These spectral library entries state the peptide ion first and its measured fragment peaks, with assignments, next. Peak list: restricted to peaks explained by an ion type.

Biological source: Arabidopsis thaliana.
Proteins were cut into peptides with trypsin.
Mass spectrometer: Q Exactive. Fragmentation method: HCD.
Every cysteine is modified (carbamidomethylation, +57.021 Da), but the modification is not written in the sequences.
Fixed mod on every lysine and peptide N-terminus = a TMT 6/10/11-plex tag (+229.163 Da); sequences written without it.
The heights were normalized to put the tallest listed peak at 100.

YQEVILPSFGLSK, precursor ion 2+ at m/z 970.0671
	230.170: 72 "whole tag"
	365.237: 8 "a1"
	376.275: 30 "y1"
	393.232: 21 "b1"
	463.308: 19 "y2"
	521.290: 15 "b2"
	576.388: 7 "y3"
	622.337: 11 "a3"
	633.414: 15 "y4"
	650.332: 49 "b3"
	721.406: 12 "a4"
	749.402: 55 "b4"
	780.474: 7 "y5"
	862.489: 63 "b5"
	867.527: 12 "y6"
	946.551: 7 "y7-H2O"
	947.571: 5 "a6"
	961.062: 7 "precursor-H2O^2"
	961.551: 19 "precursor-NH3^2"
	964.565: 100 "y7"
	975.573: 60 "b6"
	1059.634: 4 "y8-H2O"
	1077.653: 30 "y8"
	1190.726: 18 "y9"
	1289.793: 8 "y10"
	1418.850: 4 "y11"
Confidence in the match: confident

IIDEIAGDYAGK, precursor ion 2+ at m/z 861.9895
	136.074: 8 "imm(Y)"
	230.170: 100 "whole tag"
	315.258: 32 "a1"
	343.253: 58 "b1"
	376.276: 42 "y1"
	433.297: 30 "y2"
	456.337: 21 "b2"
	504.331: 12 "y3"
	571.365: 54 "b3"
	667.395: 54 "y4"
	672.408: 8 "a4"
	700.410: 50 "b4"
	782.426: 10 "y5"
	785.491: 7 "a5"
	813.490: 27 "b5"
	839.446: 30 "y6"
	852.985: 12 "precursor-H2O^2"
	853.476: 23 "precursor-NH3^2"
	884.524: 20 "b6"
	910.483: 43 "y7"
	1023.562: 19 "y8"
	1056.584: 40 "b8"
	1134.603: 8 "y9-H2O"
	1152.604: 38 "y9"
	1219.626: 13 "b9"
	1267.638: 27 "y10"
	1290.665: 13 "b10"
	1347.698: 6 "b11"
	1380.720: 28 "y11"
Confidence in the match: confident

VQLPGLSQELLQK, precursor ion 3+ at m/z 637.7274
	155.081: 6 "int(PG)"
	198.087: 5 "int(SQ-H2O)"
	215.138: 2 "int(EL-CO)"
	216.097: 20 "int(SQ)"
	230.113: 2 "int(QE-CO)"
	230.170: 24 "whole tag"
	240.097: 3 "int(QE-H2O)"
	243.133: 3 "int(EL)"
	244.158: 4 "y2-NH3^2"
	258.108: 12 "int(QE)"
	268.164: 4 "int(LPG)"
	301.244: 3 "a1"
	309.211: 3 "y3^2"
	329.239: 7 "b1"
	345.140: 14 "int(SQE)"
	355.196: 3 "int(PGLS)"
	371.193: 2 "int(QEL)"
	376.275: 72 "y1"
	429.303: 2 "a2"
	457.297: 34 "b2"
	458.225: 2 "int(LSQE)"
	483.256: 6 "int(PGLSQ)"
	485.302: 3 "y6-H2O^2"
	486.325: 7 "y2-H2O"
	487.308: 20 "y2-NH3"
	504.334: 100 "y2"
	542.384: 10 "a3"
	570.381: 92 "b3"
	612.298: 9 "int(PGLSQE)"
	617.418: 76 "y3"
	667.433: 3 "b4"
	724.455: 79 "b5"
	730.502: 34 "y4"
	809.545: 14 "a6"
	837.539: 58 "b6"
	841.533: 3 "y5-H2O"
	842.525: 3 "y5-NH3"
	859.542: 18 "y5"
	896.574: 2 "a7"
	906.559: 13 "b7-H2O"
	924.571: 31 "b7"
	970.576: 2 "y6-NH3"
	971.583: 2 "y6-NH3 isotope"
	987.601: 3 "y6"
	1034.624: 3 "b8-H2O"
	1052.627: 7 "b8"
	1074.626: 4 "y7"
	1153.678: 3 "a9"
	1164.649: 3 "b9-NH3"
	1181.671: 20 "b9"
Confidence in the match: confident

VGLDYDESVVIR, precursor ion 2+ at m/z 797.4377
	136.075: 7 "imm(Y)"
	158.092: 6 "y1-NH3"
	175.119: 63 "y1"
	185.165: 6 "int(VI-CO)"
	187.107: 3 "int(SV)"
	213.159: 5 "int(VI)"
	230.170: 100 "whole tag"
	245.075: 5 "int(DE)"
	271.175: 14 "y2-NH3"
	279.098: 4 "int(DY)"
	288.203: 11 "y2"
	301.243: 40 "a1"
	329.238: 46 "b1"
	370.245: 7 "y3-NH3"
	386.259: 20 "b2"
	387.269: 9 "y3"
	471.350: 11 "a3"
	486.339: 5 "y4"
	499.343: 16 "b3"
	573.371: 31 "y5"
	595.800: 5 "y10-H2O^2"
	614.370: 79 "b4"
	684.399: 5 "y6-H2O"
	702.414: 81 "y6"
	777.435: 17 "b5"
	788.430: 16 "precursor-H2O^2"
	800.418: 4 "y7-NH3"
	817.445: 10 "y7"
	892.461: 68 "b6"
	980.504: 79 "y8"
	993.504: 5 "a7"
	1021.503: 27 "b7"
	1078.510: 5 "y9-NH3"
	1080.537: 7 "a8"
	1090.527: 23 "b8-H2O"
	1095.529: 26 "y9"
	1108.534: 43 "b8"
	1189.596: 8 "b9-H2O"
	1207.601: 32 "b9"
	1208.608: 34 "y10"
	1265.635: 75 "y11"
	1306.673: 24 "b10"
Confidence in the match: confident

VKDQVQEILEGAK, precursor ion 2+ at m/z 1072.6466
	230.170: 100 "whole tag"
	301.244: 32 "a1"
	329.238: 43 "b1"
	376.278: 31 "y1"
	447.307: 6 "y2"
	504.335: 19 "y3"
	633.383: 11 "y4"
	643.383: 21 "b7^2"
	746.466: 9 "y5"
	801.529: 23 "b3"
	859.550: 8 "y6"
	885.019: 8 "b12^2"
	1063.630: 14 "precursor-H2O^2"
	1064.151: 16 "precursor-NH3^2"
	1285.770: 11 "b7"
	1343.789: 11 "y10"
	1398.847: 8 "b8"
	1511.910: 8 "b9"
Confidence in the match: confident

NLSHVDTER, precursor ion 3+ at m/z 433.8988
	110.071: 100 "imm(H)"
	158.092: 11 "y1-NH3"
	175.119: 70 "y1"
	230.170: 37 "whole tag"
	287.133: 4 "y2-NH3"
	304.157: 3 "y2"
	316.214: 3 "a1"
	341.193: 5 "b4^2"
	344.212: 27 "b1"
	378.684: 5 "y6^2"
	405.208: 25 "y3"
	429.302: 15 "a2"
	448.245: 3 "b6^2"
	457.297: 89 "b2"
	503.203: 4 "y4-NH3"
	516.331: 6 "a3"
	520.236: 30 "y4"
	526.318: 17 "b3-H2O"
	544.329: 49 "b3"
	619.302: 27 "y5"
	663.369: 4 "b4-H2O"
	756.356: 4 "y6"
	843.383: 3 "y7"
	895.479: 3 "b6"
Confidence in the match: confident